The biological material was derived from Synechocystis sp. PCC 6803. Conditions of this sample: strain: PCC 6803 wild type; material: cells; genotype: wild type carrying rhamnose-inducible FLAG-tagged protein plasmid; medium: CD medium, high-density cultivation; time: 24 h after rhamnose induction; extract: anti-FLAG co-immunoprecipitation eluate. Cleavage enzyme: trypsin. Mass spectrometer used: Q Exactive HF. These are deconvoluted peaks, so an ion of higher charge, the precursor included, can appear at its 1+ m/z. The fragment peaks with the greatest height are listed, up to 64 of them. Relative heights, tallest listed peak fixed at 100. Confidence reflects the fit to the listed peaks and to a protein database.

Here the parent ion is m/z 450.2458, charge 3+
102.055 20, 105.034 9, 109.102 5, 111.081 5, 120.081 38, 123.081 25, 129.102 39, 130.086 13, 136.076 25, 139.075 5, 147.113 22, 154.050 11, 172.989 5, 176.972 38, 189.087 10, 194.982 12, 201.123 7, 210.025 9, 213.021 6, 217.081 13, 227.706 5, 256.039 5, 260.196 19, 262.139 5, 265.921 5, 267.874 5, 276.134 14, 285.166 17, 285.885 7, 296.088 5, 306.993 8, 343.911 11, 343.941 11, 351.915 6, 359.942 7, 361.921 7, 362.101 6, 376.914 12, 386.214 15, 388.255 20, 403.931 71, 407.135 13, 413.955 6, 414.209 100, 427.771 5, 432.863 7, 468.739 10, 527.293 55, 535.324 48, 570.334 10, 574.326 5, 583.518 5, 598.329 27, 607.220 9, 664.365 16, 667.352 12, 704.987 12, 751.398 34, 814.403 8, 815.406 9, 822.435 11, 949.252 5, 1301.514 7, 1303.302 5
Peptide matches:
* RQELASEFGALK, 0.99
Modified residues: none
Backbone bonds with an ion: 9 of 11
Residues the ladder does not order: R1-Q2, G9-A10
Matched peaks: 414.21 (b3+); 527.29 (b4+); 535.32 (y5+); 129.10 (y1-H2O+); 120.08 (immonium F); 751.40 (y7+); 598.33 (b5+); 147.11 (y1+); 388.26 (y4+); 102.06 (immonium E); 260.20 (y2+); 285.17 (b2+); 664.37 (y6+); 386.21 (a3+); 276.13 (FGA internal); 217.08 (SE internal); 130.09 (y1-NH3+); 667.35 (b6-H2O+); 822.44 (y8+); 189.09 (SE-CO internal); 570.33 (a5+); 814.40 (b7+)